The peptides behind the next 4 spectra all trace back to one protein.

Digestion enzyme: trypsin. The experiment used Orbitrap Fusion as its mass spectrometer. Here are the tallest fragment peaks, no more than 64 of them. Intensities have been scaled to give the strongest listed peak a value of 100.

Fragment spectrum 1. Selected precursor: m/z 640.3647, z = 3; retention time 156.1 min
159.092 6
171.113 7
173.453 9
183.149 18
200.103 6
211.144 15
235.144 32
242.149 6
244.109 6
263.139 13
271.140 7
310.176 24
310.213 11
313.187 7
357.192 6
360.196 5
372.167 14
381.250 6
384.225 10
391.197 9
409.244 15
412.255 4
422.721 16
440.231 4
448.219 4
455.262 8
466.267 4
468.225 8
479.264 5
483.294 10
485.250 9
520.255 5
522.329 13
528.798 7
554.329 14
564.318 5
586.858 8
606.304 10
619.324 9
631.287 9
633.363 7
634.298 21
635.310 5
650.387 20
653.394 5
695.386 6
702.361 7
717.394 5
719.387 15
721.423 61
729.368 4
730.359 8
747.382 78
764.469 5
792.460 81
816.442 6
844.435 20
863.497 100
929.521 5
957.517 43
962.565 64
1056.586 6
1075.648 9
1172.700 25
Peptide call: YVQGWLPIVAAAQLVYK
Confidence in the match: almost certain, 99%
Alternatives: none
What each peak is: y8 = 863.497, y7 = 792.460, b6 = 747.382, y9 = 962.565, y6 = 721.423, b8 = 957.517, a2 = 235.144, y11 = 1172.700, y2 = 310.176, b5 = 634.298, b7 = 844.435, y5 = 650.387, int. LP-CO = 183.149, int. LP = 211.144, a6 = 719.387, y3 = 409.244, int. QGW = 372.167, y4 = 522.329, b2 = 263.139, int. PIV = 310.213, a5 = 606.304, int. AAQL = 384.225, b3 = 391.197, int. QGWL = 485.250, y10 = 1075.648, y11(2+) = 586.858, b6-NH3 = 730.359, int. AQL = 313.187, int. VA = 171.113, int. AAQ = 271.140, y5-NH3 = 633.363, b9 = 1056.586, immonium W = 159.092, int. GW = 244.109, int. GWL = 357.192, int. QL = 242.149, int. AQ = 200.103, int. PIVA = 381.250, a7 = 816.442, a8 = 929.521, b4 = 448.219, b6-H2O = 729.368, int. AQLV = 412.255

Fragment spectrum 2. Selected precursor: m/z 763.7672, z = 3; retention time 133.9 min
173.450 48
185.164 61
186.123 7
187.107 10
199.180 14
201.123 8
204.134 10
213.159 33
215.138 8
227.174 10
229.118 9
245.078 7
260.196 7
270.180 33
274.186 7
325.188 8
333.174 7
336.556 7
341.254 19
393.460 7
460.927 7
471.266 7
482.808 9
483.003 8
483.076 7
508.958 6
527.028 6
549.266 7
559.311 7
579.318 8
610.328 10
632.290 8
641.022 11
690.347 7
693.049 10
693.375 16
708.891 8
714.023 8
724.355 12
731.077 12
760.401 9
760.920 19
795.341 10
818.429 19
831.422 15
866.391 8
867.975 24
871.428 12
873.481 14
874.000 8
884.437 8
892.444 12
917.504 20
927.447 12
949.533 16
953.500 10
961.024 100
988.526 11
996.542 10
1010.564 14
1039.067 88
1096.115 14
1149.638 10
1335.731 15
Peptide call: VLGVSVVDGKWSIIKEFVEGK
Confidence in the match: almost certain, 99%
Alternatives: none
What each peak is: y17(2+) = 961.024, y19(2+) = 1039.067, a2 = 185.164, b2 = 213.159, b3 = 270.180, y15(2+) = 867.975, y16(2+) = 917.504, y13(2+) = 760.920, y14(2+) = 818.429, y8 = 949.533, y11 = 1335.731, int. II-CO = 199.180, y18(2+) = 1010.564, int. II = 227.174, y2 = 204.134, y19(3+) = 693.049, y10 = 1149.638, y2-NH3 = 187.107, int. VE = 229.118, y5 = 579.318, int. SI = 201.123, y2-H2O = 186.123, y6-H2O = 690.347, y3 = 333.174

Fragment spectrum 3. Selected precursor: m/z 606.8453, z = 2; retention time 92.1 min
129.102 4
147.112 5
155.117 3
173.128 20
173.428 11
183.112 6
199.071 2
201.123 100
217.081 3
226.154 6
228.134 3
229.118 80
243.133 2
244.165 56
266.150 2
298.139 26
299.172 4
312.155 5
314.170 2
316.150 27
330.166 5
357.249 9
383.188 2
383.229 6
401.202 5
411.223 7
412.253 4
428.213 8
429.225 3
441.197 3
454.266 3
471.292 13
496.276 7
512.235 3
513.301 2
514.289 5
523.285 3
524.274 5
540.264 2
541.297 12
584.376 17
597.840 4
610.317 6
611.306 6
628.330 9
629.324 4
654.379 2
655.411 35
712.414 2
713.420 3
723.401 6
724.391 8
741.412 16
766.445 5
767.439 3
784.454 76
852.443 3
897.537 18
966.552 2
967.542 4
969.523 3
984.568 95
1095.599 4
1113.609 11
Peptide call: VESIEALNIPK
Confidence in the match: almost certain, 99%
Alternatives: none
What each peak is: a2 = 201.123, y9 = 984.568, b2 = 229.118, y7 = 784.454, y2 = 244.165, y6 = 655.411, b3 = 316.150, b3-H2O = 298.139, y8 = 897.537, y5 = 584.376, y4 = 471.292, y10 = 1113.609, y3 = 357.249, int. EALN = 428.213, b7-H2O = 724.391, b4-H2O = 411.223, b6-H2O = 611.306, y2-H2O = 226.154, y1 = 147.112, y7-H2O = 766.445, int. ESI = 330.166, int. ESI-H2O = 312.155, int. SIEA = 401.202, y10-H2O = 1095.599, precursor-H2O(2+) = 597.840, int. ALN = 299.172, y1-H2O = 129.102, y9-NH3 = 967.542, int. ALNI = 412.253, int. LN = 228.134, b9 = 969.523, int. ES = 217.081, y4-NH3 = 454.266, y9-H2O = 966.552, int. IEA = 314.170, int. ES-H2O = 199.071, int. IE = 243.133, b5-H2O = 540.264

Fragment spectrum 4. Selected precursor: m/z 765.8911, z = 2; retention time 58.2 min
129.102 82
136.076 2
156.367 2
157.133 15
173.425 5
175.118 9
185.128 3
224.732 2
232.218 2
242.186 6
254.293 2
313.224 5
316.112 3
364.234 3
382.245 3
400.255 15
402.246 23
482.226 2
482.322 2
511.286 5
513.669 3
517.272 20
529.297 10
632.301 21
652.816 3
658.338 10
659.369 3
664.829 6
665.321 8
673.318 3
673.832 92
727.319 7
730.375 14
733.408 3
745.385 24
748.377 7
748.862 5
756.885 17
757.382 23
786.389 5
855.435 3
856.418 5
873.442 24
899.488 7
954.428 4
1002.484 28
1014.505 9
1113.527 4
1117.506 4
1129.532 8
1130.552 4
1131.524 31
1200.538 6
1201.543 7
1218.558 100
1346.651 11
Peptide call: ALKSEEQLDDNLR
Confidence in the match: almost certain, 99%
Alternatives: none
What each peak is: y10 = 1218.558, y11(2+) = 673.832, y9 = 1131.524, y8 = 1002.484, y6 = 745.385, y7 = 873.442, y3 = 402.246, precursor-NH3(2+) = 757.382, y5 = 632.301, y4 = 517.272, precursor-H2O(2+) = 756.885, b4 = 400.255, a2 = 157.133, y12(2+) = 730.375, y11 = 1346.651, b5 = 529.297, b6 = 658.338, b9 = 1014.505, y1 = 175.118, y11-NH3(2+) = 665.321, b10 = 1129.532, b8 = 899.488, y10-NH3 = 1201.543, int. LK = 242.186, y10-H2O = 1200.538, y11-H2O(2+) = 664.829, b3 = 313.224, y7-NH3 = 856.418, b5-H2O = 511.286, b7 = 786.389, y9-H2O = 1113.527, b4-H2O = 382.245, b2 = 185.128, y7-H2O = 855.435

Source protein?
Phosphotransferase (ABID13_002155, A0A3E2V3K6, Enterocloster citroniae).

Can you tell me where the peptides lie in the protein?
VESIEALNIPK (44-54), VLGVSVVDGKWSIIKEFVEGK (55-75), ALKSEEQLDDNLR (120-132), YVQGWLPIVAAAQLVYK (215-231).

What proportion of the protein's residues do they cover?
The peptides include 62 of the 249 residues of the protein (25%).